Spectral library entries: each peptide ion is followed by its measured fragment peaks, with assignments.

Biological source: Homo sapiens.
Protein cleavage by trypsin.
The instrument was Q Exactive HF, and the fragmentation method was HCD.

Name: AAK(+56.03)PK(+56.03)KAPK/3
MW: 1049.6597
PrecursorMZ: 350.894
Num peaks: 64
84.082 58 Imm-K-NH3
86.097 49
110.072 3
115.087 36 a2+
116.071 5
129.103 34 y1-H2O+
130.087 6 y1-NH3+
136.076 7
140.108 100
143.082 12 b2+
147.077 3
147.113 9 y1+
157.134 6
158.093 8
175.072 5
175.119 14
185.128 3
199.181 4
211.145 4
213.124 5
214.635 12
226.156 8 y2-H2O+
239.140 8
244.166 21 y2+
254.187 4
256.130 7
256.166 16
271.178 5
274.188 3
282.182 11
293.682 58
303.177 3
303.234 3
313.224 3
315.204 6 y3+
327.205 11 b3+
327.549 3
331.236 4
332.172 3
343.199 3
345.224 4
353.734 17
362.740 35 y6++
402.272 5
409.220 11
410.276 8 PK(+56.03)K internal
411.235 4
412.254 6
428.263 51
440.252 5
443.297 5 y4+
445.795 4
454.801 29 y7++
463.305 4
475.226 5
481.314 20 PK(+56.03)KA internal
489.304 20
490.317 14 y8++
527.332 5
537.314 3
541.347 3
586.359 26
627.422 6 y5+
724.474 46 y6+
Confidence: strong
Close rivals: AAK(+56.03)PKK(+56.03)APK	very weak

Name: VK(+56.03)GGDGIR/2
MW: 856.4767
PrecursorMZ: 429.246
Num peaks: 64
60.056 5
70.066 17
72.082 100 Imm-V
75.000 5
84.045 6
84.082 30
86.097 67 Imm-L/I
98.985 45
102.056 4
112.087 7 Imm-R-NH3
115.087 4
129.102 6
140.107 93
143.118 18
149.044 4
157.134 15
158.093 4 y1-NH3+
164.659 4
166.114 12
168.102 34
171.113 5
173.129 26
175.119 32 y1+
185.129 12
186.112 9
201.124 13
208.953 36
213.122 7
218.115 5
244.135 5
245.185 4
264.149 5
267.170 5 b2-NH3+
272.172 4
282.180 8
284.198 18 b2+
296.160 8
303.177 5
318.922 6
345.226 29 y3+
359.029 12
379.712 38 y7++
405.201 4
414.202 9 K(+56.03)GGD internal
420.209 8
420.700 7
431.236 4
460.246 5
487.262 18
517.272 7 y5+
527.296 25
531.321 4
543.300 4
544.316 8
558.298 10
574.295 81 y6+
656.333 4
669.392 4
671.385 5
673.363 10
687.396 4
744.408 9
758.415 12 y7+
835.445 5
Confidence: strong

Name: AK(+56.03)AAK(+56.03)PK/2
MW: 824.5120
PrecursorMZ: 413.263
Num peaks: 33
63.371 1
70.066 5 Imm-P
72.082 2
84.082 31 Imm-K-NH3
89.072 1
126.092 1
129.103 9 y1-H2O+
137.108 1
140.107 100
140.117 2
147.113 3 y1+
155.118 3
157.134 5
160.108 1
168.102 1
175.120 1
185.129 4
211.145 3
213.124 12
226.155 6 y2-H2O+
228.171 4 a2+
239.139 11 b2-NH3+
244.166 43 y2+
256.166 25 b2+
284.161 3
303.241 1
327.203 23 b3+
344.229 1
377.745 14 y6++
404.767 1
428.288 7 y3+
499.325 11 y4+
570.362 42 y5+
Confidence: strong